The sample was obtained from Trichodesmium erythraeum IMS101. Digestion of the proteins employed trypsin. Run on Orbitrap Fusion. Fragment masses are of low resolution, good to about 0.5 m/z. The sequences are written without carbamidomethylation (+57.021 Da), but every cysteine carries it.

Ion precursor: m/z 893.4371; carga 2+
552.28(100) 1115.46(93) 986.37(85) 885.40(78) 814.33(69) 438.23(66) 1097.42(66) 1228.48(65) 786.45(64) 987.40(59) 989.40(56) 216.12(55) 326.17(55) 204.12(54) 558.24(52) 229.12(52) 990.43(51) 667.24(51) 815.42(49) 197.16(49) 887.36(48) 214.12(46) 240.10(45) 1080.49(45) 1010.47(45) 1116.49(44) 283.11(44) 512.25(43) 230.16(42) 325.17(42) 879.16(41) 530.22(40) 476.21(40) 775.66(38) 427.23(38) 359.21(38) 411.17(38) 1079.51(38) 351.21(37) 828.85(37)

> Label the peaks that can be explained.
552.28 = y5, 1115.46 = y10, 986.37 = y9, 885.40 = y8, 814.33 = y7, 438.23 = y4, 1228.48 = y11, 786.45 = y14(2+), 987.40 = y9 isotope, 326.17 = b3-NH3, 204.12 = y2, 558.24 = b5, 667.24 = y6, 1116.49 = y10 isotope, 325.17 = b3-H2O, 351.21 = y3

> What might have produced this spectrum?
ITQSQIETAFDNSFGK
Confidence: very strong